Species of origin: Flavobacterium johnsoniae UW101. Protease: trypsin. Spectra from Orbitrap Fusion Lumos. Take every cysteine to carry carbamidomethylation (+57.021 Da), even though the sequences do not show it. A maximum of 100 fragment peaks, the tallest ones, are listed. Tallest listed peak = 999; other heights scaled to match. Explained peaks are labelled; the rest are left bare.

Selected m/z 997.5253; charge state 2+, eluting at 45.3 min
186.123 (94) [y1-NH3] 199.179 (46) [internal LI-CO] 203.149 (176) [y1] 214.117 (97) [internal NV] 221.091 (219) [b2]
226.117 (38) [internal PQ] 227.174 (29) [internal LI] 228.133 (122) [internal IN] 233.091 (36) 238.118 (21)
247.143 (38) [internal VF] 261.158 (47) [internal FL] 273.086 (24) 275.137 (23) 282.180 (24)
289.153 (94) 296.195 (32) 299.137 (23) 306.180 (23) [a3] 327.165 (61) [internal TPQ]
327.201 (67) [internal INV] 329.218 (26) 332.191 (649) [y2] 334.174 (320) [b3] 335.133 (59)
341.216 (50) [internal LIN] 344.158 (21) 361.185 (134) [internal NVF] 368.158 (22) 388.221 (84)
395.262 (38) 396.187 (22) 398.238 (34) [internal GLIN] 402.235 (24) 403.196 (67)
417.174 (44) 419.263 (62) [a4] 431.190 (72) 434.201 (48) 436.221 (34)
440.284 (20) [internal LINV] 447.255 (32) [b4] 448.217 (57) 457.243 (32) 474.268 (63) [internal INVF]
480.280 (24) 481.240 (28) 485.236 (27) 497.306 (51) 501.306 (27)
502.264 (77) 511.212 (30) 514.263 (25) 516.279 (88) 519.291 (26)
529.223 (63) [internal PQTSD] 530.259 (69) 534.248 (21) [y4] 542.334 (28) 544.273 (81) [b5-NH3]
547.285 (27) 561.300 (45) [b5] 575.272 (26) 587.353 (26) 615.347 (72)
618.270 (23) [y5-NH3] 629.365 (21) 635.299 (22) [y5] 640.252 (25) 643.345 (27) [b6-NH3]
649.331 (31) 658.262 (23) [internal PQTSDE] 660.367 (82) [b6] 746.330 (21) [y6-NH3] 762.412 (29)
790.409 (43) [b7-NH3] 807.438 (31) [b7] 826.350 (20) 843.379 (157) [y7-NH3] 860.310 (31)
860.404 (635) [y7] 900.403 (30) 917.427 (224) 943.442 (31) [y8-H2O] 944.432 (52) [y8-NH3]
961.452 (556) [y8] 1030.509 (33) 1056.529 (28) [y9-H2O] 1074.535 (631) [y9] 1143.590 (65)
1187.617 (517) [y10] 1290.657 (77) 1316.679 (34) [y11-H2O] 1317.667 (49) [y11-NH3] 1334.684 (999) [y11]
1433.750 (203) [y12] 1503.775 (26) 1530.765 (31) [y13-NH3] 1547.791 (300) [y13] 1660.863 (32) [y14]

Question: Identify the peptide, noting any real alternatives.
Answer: YGLINVFLITPQTSDER[Dimethyl] (0.90)

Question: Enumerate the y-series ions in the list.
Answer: y1, y2, y4, y5, y7, y8, y9, y10, y11, y12, y13 and y14.

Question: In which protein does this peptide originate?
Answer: Tryptophan synthase alpha chain (trpA, A5FA76), residues 142 to 158.

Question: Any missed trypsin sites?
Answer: No site was missed.

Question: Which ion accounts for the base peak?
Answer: Peak at m/z 1334.684, assigned y11: the last 11 residues (FLITPQTSDER), charge 1+.